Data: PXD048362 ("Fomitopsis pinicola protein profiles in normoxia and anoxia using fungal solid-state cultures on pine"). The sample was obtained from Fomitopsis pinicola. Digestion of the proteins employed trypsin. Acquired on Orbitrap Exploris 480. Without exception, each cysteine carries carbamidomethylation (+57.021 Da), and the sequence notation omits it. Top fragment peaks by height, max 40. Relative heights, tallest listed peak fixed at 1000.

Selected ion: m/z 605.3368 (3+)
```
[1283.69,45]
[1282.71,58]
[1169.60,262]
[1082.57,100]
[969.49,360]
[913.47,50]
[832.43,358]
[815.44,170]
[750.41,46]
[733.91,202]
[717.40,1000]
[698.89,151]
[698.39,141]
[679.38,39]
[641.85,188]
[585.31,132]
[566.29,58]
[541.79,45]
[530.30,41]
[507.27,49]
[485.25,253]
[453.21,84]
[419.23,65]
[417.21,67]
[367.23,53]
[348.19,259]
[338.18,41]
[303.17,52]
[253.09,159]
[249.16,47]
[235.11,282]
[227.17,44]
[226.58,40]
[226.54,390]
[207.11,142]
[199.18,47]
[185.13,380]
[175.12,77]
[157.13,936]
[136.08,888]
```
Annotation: {"y1 +R": 175.12, "y4 +NFA": 507.27, "y6 +PL": 717.40, "y7 +D": 832.43, "y8 +H": 969.49, "y8(2+)": 485.25, "y9 +L": 1082.57, "y9(2+)": 541.79, "y10 +S": 1169.60, "y10(2+)": 585.31, "y11(2+) +L": 641.85, "y12(2+) +L": 698.39, "y13(2+) +A": 733.91, "y14(2+) +Y": 815.44, "b2 +AL": 185.13, "b3 +Y": 348.19, "b4 +A": 419.23, "a2": 157.13, "LL-CO internal": 199.18, "YA-CO internal": 207.11, "LL internal": 227.17, "YA internal": 235.11, "HD internal": 253.09, "SLH internal": 338.18, "SLHD internal": 453.21, "immonium Y": 136.08, "y12(2+) isotope": 698.89}
Assignment: ALYALLSLHDPLNFAR
Match probability: 0.99
Modified residues: none | Calculated monoisotopic mass: 1812.9887 Da | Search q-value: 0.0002 | From protein: Glycoside hydrolase family 92 protein (FOMPIDRAFT_62080, S8F5G2)